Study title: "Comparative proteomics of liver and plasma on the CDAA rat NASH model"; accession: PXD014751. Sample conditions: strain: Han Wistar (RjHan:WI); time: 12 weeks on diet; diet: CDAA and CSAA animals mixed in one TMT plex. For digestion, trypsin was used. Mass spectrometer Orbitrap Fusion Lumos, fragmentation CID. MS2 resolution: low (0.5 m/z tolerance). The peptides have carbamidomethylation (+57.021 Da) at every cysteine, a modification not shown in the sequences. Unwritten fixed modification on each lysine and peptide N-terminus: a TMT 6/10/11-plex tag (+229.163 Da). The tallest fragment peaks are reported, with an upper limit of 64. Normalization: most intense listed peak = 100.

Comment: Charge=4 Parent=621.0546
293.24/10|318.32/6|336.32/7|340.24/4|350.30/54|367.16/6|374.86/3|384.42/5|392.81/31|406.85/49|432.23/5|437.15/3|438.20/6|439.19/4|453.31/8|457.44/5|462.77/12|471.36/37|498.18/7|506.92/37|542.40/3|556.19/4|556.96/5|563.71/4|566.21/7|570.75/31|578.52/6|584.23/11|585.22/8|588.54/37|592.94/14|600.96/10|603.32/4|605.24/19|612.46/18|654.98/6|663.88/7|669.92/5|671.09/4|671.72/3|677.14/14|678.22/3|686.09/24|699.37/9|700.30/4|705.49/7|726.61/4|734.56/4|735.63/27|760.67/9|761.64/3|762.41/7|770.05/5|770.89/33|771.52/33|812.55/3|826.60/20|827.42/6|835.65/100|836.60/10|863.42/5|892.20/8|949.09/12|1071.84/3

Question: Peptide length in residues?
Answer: 20 residues in total.

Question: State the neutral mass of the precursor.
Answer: Mass (neutral) 2480.189 Da, computed as (m/z − 1.00728) × 4.

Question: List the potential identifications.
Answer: HAM[Oxidation]NLEAVNTYEGTHDIHAL
Match probability: 99%

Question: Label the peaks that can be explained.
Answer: 835.65: y15 2+, 350.30: b4 2+, 406.85: b5 2+, 506.92: b7 2+, 471.36: b6 2+, 770.89: y14 2+, 735.63: y13 2+, 686.09: y12 2+, 826.60: y15-H2O 2+, 677.14: b16 3+ or y12-H2O 2+, 293.24: b3 2+, 760.67: b18 3+, 699.37: b4, 892.20: y16 2+, 453.31: y4, 663.88: b10 2+, 705.49: y6, 438.20: b2, 367.16: b1, 578.52: y10 2+, 863.42: y8, 340.24: y3, 700.30: b4 isotope, 812.55: b5

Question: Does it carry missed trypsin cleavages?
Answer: No missed cleavages.